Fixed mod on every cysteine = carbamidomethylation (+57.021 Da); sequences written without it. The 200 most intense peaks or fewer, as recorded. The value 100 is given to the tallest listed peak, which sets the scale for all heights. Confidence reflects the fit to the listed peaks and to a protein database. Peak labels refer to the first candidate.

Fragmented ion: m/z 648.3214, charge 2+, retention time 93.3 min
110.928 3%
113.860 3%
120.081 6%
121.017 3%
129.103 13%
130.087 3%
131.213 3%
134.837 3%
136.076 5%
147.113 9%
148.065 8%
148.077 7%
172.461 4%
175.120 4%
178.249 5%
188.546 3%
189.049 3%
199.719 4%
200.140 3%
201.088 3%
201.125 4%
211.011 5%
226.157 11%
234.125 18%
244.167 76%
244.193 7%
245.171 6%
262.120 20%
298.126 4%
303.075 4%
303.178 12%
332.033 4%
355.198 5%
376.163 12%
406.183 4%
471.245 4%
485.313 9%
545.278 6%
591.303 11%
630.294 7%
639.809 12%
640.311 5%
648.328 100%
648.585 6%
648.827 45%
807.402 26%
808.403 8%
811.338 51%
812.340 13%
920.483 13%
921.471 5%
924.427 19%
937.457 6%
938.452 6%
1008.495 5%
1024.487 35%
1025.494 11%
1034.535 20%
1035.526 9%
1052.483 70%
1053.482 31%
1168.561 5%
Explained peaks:
ion	m/z
Imm-F	120.081
y1-H2O	129.103
y1-NH3	130.087
y1	147.113
y2-H2O	226.157
a2	234.125
y2	244.167
y2 13C	245.171
b2	262.120
y3-NH3	355.198
b3	376.163
y4	485.313
y10 2+	591.303
prec-NH3 2+	639.809
prec-NH3 2+ 13C	640.311
prec 2+	648.328
prec 2+ 13C	648.827
y7	807.402
y7 13C	808.403
b7	811.338
b7 13C	812.340
y8	920.483
b8	924.427
a9	1024.487
a9 13C	1025.494
y9	1034.535
b9	1052.483
b9 13C	1053.482
Peptide matches: {"NFNIGQDIQPK + a sodium ion in place of a proton (+21.982 Da) (site open)": 0.90}
Neutral mass: 1294.628 Da

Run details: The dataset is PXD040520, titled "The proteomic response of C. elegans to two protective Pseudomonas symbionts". The sample was obtained from Caenorhabditis elegans. Recorded for this sample: material: whole body; genotype: wild type; treatment: Pseudomonas lurida MYb11; time: 12 h post L4 (young adult); medium: peptone-free medium plates. The sample was digested using trypsin. Spectra were acquired by HCD fragmentation; the instrument was Orbitrap Fusion Lumos.